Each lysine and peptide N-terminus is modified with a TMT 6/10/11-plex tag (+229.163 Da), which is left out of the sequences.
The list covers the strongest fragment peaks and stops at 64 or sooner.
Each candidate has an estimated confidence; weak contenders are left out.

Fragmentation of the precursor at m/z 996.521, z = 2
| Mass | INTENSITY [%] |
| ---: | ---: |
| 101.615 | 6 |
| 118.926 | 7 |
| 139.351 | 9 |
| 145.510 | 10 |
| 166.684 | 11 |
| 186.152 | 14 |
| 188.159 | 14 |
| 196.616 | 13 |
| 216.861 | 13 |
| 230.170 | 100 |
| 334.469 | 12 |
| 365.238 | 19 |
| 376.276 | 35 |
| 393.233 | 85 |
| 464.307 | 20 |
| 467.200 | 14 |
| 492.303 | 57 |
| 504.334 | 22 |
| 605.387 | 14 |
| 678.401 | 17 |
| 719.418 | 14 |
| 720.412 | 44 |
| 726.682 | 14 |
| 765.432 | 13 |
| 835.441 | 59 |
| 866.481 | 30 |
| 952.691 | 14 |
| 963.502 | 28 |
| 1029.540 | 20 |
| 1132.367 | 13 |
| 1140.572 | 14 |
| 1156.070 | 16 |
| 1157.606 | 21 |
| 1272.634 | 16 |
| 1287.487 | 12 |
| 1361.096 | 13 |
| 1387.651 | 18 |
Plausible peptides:
1. YVLDDQYTSSSGAK: 99%
Modified residues: only the fixed ones; Molecular formula: C82[13C]8H140N18[15N]2O30; Share of listed intensity explained: 74%; Bond coverage: 11 of 13; Protein: Tyrosine-protein kinase (TEC, A0A8C0S3M6); Position in protein: 513-526; Species: Canis lupus; Observed mass: 1991.027 Da; Residues the ladder does not order: G12-A13
Ions assigned: 230.170 is intact tag, 365.238 is a1, 376.276 is y1, 393.233 is b1, 464.307 is a2, 492.303 is b2, 504.334 is y3, 605.387 is b3, 678.401 is y5, 720.412 is b4, 765.432 is y6, 835.441 is b5, 866.481 is y7, 963.502 is b6, 1029.540 is y8, 1140.572 is y9-17, 1157.606 is y9, 1272.634 is y10, 1387.651 is y11

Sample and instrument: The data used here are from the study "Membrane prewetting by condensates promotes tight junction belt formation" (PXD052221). Taxonomy: Canis lupus familiaris. Recorded for this sample: strain: MDCK-II. enzyme=trypsin. The experiment used Orbitrap Fusion Lumos as its mass spectrometer.